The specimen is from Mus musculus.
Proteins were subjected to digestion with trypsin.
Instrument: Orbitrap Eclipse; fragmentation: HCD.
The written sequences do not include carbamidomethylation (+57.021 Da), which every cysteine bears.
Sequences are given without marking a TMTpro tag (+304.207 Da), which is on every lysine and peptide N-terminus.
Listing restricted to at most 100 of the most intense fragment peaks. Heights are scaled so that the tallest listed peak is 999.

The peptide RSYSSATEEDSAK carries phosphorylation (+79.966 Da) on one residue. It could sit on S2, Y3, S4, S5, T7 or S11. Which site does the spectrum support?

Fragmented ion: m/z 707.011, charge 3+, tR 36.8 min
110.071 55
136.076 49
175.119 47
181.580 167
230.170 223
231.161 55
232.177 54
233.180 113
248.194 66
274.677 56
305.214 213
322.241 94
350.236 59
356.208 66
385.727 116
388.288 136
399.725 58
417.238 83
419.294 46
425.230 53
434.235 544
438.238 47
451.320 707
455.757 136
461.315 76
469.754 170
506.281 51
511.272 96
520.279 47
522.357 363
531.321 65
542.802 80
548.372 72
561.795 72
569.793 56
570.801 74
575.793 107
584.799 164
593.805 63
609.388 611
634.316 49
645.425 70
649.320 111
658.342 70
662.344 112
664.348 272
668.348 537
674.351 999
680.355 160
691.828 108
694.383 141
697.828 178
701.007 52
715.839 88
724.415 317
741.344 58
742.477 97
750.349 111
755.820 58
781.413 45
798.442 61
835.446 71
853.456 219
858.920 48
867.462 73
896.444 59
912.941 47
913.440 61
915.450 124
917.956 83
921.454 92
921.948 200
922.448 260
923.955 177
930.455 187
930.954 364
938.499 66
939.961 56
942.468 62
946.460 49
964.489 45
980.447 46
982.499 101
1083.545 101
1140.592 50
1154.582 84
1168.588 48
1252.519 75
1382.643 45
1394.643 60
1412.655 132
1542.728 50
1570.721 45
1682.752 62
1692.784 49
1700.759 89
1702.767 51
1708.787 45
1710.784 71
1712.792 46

The modification lies on S5, hence RSYSS[Phospho]ATEEDSAK. Supporting ion data: b4^2 at 399.725 and b4 at 798.442. Fit: S5, not S4. The evidence from b3^2 at 356.208, b4^2 at 399.725 and b4 at 798.442 fits S5 and not Y3. Localization to S5 is in line with y7 at 1083.545 and y8 at 1154.582; localization to T7 is not.

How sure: high, 99%
Peak identities:
y1: 451.320
y2: 522.357
y3: 609.388
y4: 724.415
y5: 853.456
y6: 982.499
y7: 1083.545
y8: 1154.582
b1: 461.315
b1^2: 231.161
b2^2: 274.677
b3^2: 356.208
b4: 798.442
b4^2: 399.725
b10^2: 755.820
y5-H2O: 835.446
y6-H2O: 964.489
b2-NH3: 531.321
b3-NH3: 694.383
b4-NH3: 781.413
b5-H3PO4: 867.462
b5-H3PO4^2: 434.235
b6-H3PO4: 938.499
b6-H3PO4^2: 469.754
b7-H3PO4^2: 520.279
b8-H3PO4: 1168.588
b8-H3PO4^2: 584.799
b9-H3PO4^2: 649.320
b10-H3PO4: 1412.655
b11-H3PO4^2: 750.349
b12-H3PO4: 1570.721
p-H3PO4^3: 674.351
p-H2O^3: 701.007
Y immonium: 136.076
intact tag: 305.214